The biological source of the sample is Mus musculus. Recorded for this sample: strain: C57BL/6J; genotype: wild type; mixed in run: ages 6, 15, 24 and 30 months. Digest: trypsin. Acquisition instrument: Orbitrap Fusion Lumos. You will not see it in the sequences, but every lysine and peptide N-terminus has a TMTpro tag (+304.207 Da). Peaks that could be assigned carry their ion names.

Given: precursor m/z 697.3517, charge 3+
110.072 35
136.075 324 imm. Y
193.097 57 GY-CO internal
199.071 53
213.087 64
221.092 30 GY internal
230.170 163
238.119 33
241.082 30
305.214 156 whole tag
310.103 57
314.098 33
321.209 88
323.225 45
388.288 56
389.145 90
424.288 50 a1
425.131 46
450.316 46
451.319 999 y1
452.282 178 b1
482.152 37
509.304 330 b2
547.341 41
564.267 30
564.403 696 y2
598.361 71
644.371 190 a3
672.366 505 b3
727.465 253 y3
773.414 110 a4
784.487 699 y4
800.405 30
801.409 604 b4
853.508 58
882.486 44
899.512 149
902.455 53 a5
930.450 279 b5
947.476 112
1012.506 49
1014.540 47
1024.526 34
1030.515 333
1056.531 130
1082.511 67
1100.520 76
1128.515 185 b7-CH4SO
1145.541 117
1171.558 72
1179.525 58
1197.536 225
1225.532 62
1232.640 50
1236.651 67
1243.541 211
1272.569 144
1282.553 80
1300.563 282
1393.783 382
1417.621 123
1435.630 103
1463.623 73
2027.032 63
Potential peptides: {"FGYEEM(ox)DNGYLK": "high, 95%"}
PTMs: oxidation on M6; Monoisotopic mass: 2089.0323 Da; Neutral mass: 2089.033 Da